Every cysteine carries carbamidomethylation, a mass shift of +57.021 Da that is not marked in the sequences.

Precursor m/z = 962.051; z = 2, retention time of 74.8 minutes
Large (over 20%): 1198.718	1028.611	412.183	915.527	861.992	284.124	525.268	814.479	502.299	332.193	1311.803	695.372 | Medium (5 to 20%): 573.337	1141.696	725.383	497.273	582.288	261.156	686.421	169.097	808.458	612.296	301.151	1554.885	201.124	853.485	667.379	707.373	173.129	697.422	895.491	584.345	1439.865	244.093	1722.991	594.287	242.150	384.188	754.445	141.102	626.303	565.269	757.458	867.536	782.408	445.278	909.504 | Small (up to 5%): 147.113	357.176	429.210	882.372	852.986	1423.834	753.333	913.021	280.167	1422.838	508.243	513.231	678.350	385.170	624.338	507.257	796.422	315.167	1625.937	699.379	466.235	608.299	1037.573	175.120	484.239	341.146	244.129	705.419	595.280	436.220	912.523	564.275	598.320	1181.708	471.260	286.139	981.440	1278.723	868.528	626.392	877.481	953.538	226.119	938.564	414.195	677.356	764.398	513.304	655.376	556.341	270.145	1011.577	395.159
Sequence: VTPADQIGIITGALAGIANK
Confidence in the match: firm
Lower-ranked matches: none in contention
Formula: C85H147N23O27; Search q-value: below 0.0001; Organism: Photorhabdus laumondii
Fragment matches: 147.113 y(1); 261.156 y(2); 332.193 y(3); 445.278 y(4); 502.299 y(5); 573.337 y(6); 686.421 y(7); 757.458 y(8); 814.479 y(9); 915.527 y(10); 1028.611 y(11); 1141.696 y(12); 1198.718 y(13); 1311.803 y(14); 1439.865 y(15); 1554.885 y(16); 1625.937 y(17); 1722.991 y(18); 861.992 y(18) 2+; 912.523 y(19) 2+; 201.124 b(2); 484.239 b(5); 612.296 b(6); 725.383 b(7); 782.408 b(8); 895.491 b(9); 244.129 y(2)-NH3; 315.167 y(3)-NH3; 1011.577 y(11)-NH3; 1422.838 y(15)-NH3; 852.986 y(18)-H2O 2+; 853.485 y(18)-NH3 2+; 280.167 b(3)-H2O; 466.235 b(5)-H2O; 594.287 b(6)-H2O; 707.373 b(7)-H2O; 764.398 b(8)-H2O; 877.481 b(9)-H2O; 173.129 a(2); 953.538 p-NH3 2+; 141.102 PA-CO internal; 169.097 PA internal; 242.150 QI internal; 244.093 DQ internal; 270.145 TPA internal; 284.124 PAD internal; 357.176 DQI internal; 385.170 TPAD internal; 412.183 PADQ internal; 414.195 DQIG internal; 525.268 PADQI internal; 582.288 PADQIG internal; 913.021 y(19) 2+ iso1; 1423.834 y(15)-NH3 iso1

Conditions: The sample was prepared from Photorhabdus laumondii. The study examines how the Hfq-dependent small RNA ArcZ controls specialized metabolite production in entomopathogenic bacteria by base-pairing with the mRNA of the repressor HexA. Label-free proteomics of bacterial cell pellets was used alongside transcriptomics to describe the regulon. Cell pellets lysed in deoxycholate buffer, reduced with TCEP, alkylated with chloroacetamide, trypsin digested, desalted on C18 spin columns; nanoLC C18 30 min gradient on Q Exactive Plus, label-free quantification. The peptides come from proteins digested with trypsin.